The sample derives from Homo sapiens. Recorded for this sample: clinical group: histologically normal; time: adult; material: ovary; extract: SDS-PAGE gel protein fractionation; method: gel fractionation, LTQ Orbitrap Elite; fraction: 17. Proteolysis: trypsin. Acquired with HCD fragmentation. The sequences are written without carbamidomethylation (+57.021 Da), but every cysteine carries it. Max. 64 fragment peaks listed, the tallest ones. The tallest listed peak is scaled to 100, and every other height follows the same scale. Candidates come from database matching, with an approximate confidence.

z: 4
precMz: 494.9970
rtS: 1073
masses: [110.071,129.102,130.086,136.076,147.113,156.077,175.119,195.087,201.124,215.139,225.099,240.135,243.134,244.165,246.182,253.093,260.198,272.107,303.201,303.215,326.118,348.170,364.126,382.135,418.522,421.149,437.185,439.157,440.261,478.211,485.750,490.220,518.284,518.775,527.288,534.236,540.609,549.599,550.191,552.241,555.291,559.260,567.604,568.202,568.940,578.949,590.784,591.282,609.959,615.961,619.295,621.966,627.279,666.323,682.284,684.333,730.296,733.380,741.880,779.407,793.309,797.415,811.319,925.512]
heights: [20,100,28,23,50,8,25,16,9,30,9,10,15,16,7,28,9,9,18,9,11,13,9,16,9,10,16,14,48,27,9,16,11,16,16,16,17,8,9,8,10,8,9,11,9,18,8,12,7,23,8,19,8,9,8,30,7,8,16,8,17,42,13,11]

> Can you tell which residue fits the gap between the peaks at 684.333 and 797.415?
gap=113.082; residue=leucine or isoleucine (L/I); residue mass=113.084

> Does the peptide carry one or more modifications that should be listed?
Yes, the peptide is modified: deamidation on N8.

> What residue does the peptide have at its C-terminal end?
K, lysine.

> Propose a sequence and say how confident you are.
LEDHGEKN(deam)QKLEDHGVK, fairly confident; alternatively LEDHGEKNQ(deam)KLEDHGVK, doubtful
The peaks do not settle the modification site.

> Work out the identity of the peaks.
129.102 (y1-H2O); 147.113 (y1); 440.261 (y4); 797.415 (y7); 215.139 (a2); 684.333 (y6); 130.086 (y1-NH3); 253.093 (DH internal); 110.071 (immonium H); 621.966 (y16+++); 578.949 (y15+++); 303.201 (y3); 540.609 (y14+++); 741.880 (y13++); 527.288 (y9++); 518.775 (y9-NH3++); 195.087 (HG internal); 534.236 (b5-H2O); 382.135 (EDH internal); 243.134 (b2); 439.157 (EDHG internal); 925.512 (y8); 518.284 (y9-H2O++); 555.291 (y5); 364.126 (EDH-H2O internal); 225.099 (DH-CO internal); 666.323 (y6-H2O); 590.784 (b10++); 552.241 (b5); 779.407 (y7-H2O); 246.182 (y2)

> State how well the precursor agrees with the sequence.
Calc. m/z 494.9973, error -0.5 ppm.

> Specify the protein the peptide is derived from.
Ecto-ADP-ribosyltransferase 3 (ART3, Q13508), residues 299 to 315.

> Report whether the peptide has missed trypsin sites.
Number missed: 2, directly after K7 and K10.